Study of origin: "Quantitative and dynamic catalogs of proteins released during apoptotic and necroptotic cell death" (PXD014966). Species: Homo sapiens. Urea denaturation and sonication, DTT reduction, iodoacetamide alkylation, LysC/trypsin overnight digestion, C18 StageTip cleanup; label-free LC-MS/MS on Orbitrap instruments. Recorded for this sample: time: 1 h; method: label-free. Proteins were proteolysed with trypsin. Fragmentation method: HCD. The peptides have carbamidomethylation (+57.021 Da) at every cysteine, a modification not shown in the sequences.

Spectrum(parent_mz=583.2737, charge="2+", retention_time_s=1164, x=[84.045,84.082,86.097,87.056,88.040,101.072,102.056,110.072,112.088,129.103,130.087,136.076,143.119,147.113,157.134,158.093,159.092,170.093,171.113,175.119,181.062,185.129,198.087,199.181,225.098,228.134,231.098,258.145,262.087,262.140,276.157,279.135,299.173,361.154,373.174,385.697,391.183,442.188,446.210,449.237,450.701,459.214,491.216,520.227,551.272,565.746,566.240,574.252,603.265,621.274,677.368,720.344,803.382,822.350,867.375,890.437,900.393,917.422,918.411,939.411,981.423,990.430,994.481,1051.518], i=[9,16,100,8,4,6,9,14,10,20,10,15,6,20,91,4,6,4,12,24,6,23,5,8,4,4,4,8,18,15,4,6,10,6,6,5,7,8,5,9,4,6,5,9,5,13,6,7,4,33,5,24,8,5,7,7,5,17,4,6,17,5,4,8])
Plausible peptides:
#1 AINM[+15.9949]VTEEDK, secure
Monoisotopic mass: 1164.5333 Da; Intensity explained: 67%; Bond coverage: 8 of 9; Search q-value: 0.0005
Interpreted peaks: imm(E-H2O) = 84.045; imm(K-NH3) = 84.082; imm(L/I) = 86.097; imm(N) = 87.056; imm(D) = 88.040; imm(E) = 102.056; y1-H2O+ = 129.103; y1-NH3+ = 130.087; y1+ = 147.113; a2+ = 157.134; b2+ = 185.129; IN internal = 228.134; TE internal = 231.098; NM[+15.9949] internal = 262.087; y2+ = 262.140; b3+ = 299.173; NM[+15.9949]V internal = 361.154; y3-H2O+ = 373.174; y3+ = 391.183; b4+ = 446.210; y8-CH4SO++ = 459.214; y8++ = 491.216; y4+ = 520.227; y5-H2O+ = 603.265; y5+ = 621.274; y6+ = 720.344; y7-CH4SO+ = 803.382; y7+ = 867.375; y8-CH4SO+ = 917.422; y8+ = 981.423